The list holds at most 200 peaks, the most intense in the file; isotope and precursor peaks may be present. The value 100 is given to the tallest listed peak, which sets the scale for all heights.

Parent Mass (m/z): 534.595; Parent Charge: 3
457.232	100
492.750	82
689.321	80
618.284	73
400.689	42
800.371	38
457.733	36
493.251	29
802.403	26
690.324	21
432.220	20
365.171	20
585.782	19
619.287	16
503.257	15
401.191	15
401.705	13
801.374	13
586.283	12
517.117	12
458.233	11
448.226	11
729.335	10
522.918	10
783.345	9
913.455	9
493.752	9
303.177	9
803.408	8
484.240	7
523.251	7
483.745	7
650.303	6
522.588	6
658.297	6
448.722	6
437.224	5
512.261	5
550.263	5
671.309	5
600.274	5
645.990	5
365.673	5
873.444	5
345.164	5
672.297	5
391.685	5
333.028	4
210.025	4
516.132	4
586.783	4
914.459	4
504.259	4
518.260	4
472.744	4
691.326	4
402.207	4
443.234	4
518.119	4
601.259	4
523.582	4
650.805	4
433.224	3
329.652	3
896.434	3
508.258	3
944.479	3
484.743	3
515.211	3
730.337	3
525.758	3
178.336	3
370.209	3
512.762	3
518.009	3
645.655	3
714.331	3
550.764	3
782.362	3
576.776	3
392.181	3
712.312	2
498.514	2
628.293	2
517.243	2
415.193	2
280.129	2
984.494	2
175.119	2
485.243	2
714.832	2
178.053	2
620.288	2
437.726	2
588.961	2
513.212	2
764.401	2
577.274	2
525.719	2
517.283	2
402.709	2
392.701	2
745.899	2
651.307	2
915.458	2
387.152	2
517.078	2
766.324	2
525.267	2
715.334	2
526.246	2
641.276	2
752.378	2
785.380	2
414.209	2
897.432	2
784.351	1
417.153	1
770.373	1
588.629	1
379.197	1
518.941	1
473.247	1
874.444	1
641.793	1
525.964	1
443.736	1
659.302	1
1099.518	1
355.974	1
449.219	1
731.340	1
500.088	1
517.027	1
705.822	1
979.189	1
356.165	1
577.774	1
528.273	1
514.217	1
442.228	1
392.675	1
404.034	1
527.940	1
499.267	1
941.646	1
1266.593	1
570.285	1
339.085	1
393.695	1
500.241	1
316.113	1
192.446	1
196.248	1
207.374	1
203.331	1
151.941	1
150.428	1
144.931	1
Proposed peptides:
1. QCANLQAAIADAEQR	almost certain, 99%
PTMs: none
Calculated monoisotopic mass: 1600.7628 Da
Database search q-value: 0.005
Precursor neutral mass: 1600.763 Da
Fragment matches: 175.12: y1; 303.18: y2; 316.11: int. DAE; 345.16: y6++; 387.15: int. ADAE; 392.70: y7-H2O++; 401.71: y7++; 402.21: y7++ isotope; 402.71: y7++ 2nd isotope; 414.21: y3-H2O; 415.19: y3-NH3; 417.15: b4; 432.22: y3; 433.22: y3 isotope; 437.22: y8++; 437.73: y8++ isotope; 472.74: y9++; 473.25: y9++ isotope; 485.24: y4-H2O; 503.26: y4; 504.26: y4 isotope; 513.21: b5-NH3; 514.22: b5-NH3 isotope; 600.27: y5-H2O; 601.26: y5-NH3; 618.28: y5; 619.29: y5 isotope; 620.29: y5 2nd isotope; 641.28: b6-NH3; 658.30: b6; 659.30: b6 isotope; 671.31: y6-H2O; 672.30: y6-NH3; 689.32: y6; 690.32: y6 isotope; 691.33: y6 2nd isotope; 712.31: b7-NH3; 729.34: b7; 730.34: b7 isotope; 731.34: b7 2nd isotope; 782.36: b8-H2O; 783.35: b8-NH3; 784.35: b8-NH3 isotope; 785.38: y7-NH3; 800.37: b8; 801.37: b8 isotope; 802.40: y7; 803.41: y7 isotope; 873.44: y8; 874.44: y8 isotope; 896.43: b9-NH3; 897.43: b9-NH3 isotope; 913.46: b9; 914.46: b9 isotope; 915.46: b9 2nd isotope; 944.48: y9; 984.49: b10; 1099.52: b11

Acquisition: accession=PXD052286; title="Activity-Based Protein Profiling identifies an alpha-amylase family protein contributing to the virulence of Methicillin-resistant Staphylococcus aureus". Source species: Staphylococcus aureus. Sample conditions: strain: USA300 JE2; material: cells; medium: tryptic soy agar with 100 mM MgCl2; time: 24 h growth; extract: streptavidin enrichment of probe-labelled proteins. The protease used was trypsin. The spectra come from LTQ Orbitrap, and fragmentation was by CID.